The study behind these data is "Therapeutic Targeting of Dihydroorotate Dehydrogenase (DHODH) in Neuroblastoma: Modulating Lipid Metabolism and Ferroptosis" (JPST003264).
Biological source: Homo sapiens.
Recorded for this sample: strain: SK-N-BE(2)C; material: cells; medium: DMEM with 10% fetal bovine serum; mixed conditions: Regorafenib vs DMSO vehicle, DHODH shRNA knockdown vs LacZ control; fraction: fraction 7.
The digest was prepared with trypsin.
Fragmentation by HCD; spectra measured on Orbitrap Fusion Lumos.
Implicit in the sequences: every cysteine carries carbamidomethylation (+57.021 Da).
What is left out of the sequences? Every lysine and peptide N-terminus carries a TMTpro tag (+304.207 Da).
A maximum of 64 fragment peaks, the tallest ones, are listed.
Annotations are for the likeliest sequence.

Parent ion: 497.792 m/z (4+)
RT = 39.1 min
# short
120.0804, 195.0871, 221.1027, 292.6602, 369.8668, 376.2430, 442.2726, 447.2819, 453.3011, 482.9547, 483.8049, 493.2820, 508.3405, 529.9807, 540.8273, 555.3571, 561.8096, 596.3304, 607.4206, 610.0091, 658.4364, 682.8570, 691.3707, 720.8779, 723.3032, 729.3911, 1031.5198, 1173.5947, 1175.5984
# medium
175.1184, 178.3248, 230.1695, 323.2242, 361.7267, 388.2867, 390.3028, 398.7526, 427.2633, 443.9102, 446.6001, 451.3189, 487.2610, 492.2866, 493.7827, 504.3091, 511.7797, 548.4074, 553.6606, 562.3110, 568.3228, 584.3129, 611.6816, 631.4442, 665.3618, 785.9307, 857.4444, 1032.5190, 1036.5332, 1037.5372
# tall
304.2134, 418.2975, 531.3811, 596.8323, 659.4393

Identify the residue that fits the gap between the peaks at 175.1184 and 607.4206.
Measured gap 432.3022 versus residue mass 432.3021: a match to lysine (K) with a TMTpro tag.

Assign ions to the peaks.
{"y1": 175.1184, "y2": 607.4206, "y2++": 304.2134, "y3++": 361.7267, "y6++": 511.7797, "y7++": 568.3228, "y8++": 596.8323, "y9++": 665.3618, "y9+++": 443.9102, "y10++": 729.3911, "y11++": 785.9307, "b1": 418.2975, "b2": 531.3811, "b3": 659.4393, "b4++": 398.7526, "b5++": 427.2633, "b6++": 483.8049, "b7++": 540.8273, "b10++": 691.3707, "y10-NH3++": 720.8779, "b10-NH3++": 682.8570, "a1": 390.3028, "a3": 631.4442, "HG internal": 195.0871}

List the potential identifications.
LLQHGINADDKR
How sure: 0.99

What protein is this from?
Importin-9 (IPO9, Q96P70), residues 866 to 877.

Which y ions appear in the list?
y1, y2, y3, y6, y7, y8, y9, y10 and y11.